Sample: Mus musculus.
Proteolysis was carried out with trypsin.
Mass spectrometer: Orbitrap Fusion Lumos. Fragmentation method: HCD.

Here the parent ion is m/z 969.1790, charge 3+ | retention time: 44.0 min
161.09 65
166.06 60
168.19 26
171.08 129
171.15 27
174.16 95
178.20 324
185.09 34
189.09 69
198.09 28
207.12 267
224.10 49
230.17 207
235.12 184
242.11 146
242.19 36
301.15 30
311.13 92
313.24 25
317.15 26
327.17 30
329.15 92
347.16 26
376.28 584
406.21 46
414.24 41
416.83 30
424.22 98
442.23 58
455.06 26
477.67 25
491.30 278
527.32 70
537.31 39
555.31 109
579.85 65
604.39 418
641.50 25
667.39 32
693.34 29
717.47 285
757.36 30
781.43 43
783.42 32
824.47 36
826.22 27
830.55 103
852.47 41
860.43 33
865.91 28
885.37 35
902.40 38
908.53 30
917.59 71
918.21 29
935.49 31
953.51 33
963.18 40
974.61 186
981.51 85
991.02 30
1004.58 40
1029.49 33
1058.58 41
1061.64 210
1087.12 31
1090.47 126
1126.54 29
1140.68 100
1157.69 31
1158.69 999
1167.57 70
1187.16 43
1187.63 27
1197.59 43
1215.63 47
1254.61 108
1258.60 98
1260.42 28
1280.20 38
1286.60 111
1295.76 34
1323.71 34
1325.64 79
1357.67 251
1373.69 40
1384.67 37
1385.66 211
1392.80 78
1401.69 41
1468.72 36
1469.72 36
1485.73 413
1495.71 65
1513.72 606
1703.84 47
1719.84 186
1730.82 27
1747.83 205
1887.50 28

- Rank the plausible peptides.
  TSASGEEANSRPVVQPHPSGSLIIDK(+229.16)
Estimated probability: 99%

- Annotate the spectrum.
  1158.69 is y9, 1513.72 is b15, 376.28 is y1, 604.39 is y3, 1485.73 is a15, 717.47 is y4, 491.30 is y2, 207.12 is internal PH-CO, 1357.67 is a14, 1385.66 is b14, 1061.64 is y8, 230.17 is intact tag, 1747.83 is b17, 1719.84 is a17, 974.61 is y7, 235.12 is internal PH, 242.11 is b3-H2O, 171.08 is b2-H2O, 1090.47 is b11, 1286.60 is b13, 555.31 is internal PSGSLI, 830.55 is y5, 1140.68 is y9-H2O, 1258.60 is a13, 329.15 is b4-H2O, 1392.80 is y11, 917.59 is y6, 189.09 is b2, 161.09 is a2, 1495.71 is b15-H2O, 579.85 is y9++, 442.23 is internal PSGSL, 1187.16 is y20++, 963.18 is precursor-H2O+++, 1280.20 is y22++, 1323.71 is y23++, 185.09 is internal PS, 1295.76 is y10, 1029.49 is b21-H2O++, 1087.12 is y18++, 935.49 is y25+++, 908.53 is y15++, 757.36 is b15++, 693.34 is b14++, 865.91 is b17-NH3++, 1730.82 is b17-NH3, 347.16 is b4